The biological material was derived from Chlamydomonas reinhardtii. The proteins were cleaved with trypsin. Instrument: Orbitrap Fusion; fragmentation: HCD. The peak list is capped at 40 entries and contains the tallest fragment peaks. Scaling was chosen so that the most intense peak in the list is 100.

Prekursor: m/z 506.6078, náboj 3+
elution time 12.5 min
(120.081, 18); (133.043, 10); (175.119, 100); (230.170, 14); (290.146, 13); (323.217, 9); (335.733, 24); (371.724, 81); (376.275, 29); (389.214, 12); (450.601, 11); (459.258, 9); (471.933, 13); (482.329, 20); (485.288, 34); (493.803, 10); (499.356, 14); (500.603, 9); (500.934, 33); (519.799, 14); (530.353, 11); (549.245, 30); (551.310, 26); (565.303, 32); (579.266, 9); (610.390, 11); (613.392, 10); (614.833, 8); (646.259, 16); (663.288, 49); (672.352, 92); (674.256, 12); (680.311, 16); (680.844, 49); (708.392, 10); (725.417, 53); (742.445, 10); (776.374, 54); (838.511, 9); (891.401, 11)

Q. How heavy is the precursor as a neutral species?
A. It is 1516.802 Da, since (m/z − 1.00728) × 3 gives that value.

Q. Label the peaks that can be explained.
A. 175.119 y1 +R, 290.146 y2 +D, 389.214 y3 +V, 549.245 y4 +C(cam), 663.288 y5 +N, 776.374 y6 +L, 891.401 y7 +D, 499.356 b2 +(tmt)-RL, 742.445 b4 +QD, 371.724 b4(2+), 485.288 b6(2+) +LN, 565.303 b7(2+) +C(cam), 614.833 b8(2+) +V, 672.352 b9(2+) +D, 646.259 y5-17, 482.329 b2-17, 610.390 b3-17, 725.417 b4-17, 500.603 p-18(3+), 500.934 p-17(3+), 133.043 immonium C(cam), 230.170 tag ion

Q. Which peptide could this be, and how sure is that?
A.
1. (tmt)-RLQDLNC(cam)VDR 99%

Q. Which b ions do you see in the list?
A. b2, b4, b6, b7, b8 and b9.

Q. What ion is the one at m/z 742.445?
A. The peak at m/z 742.445 is the ion b4, which here means the first 4 residues (RLQD), charge 1+.

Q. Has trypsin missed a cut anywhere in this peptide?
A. The enzyme failed to cut after R1, giving a count of 1.

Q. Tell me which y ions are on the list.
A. y1, y2, y3, y4, y5, y6 and y7.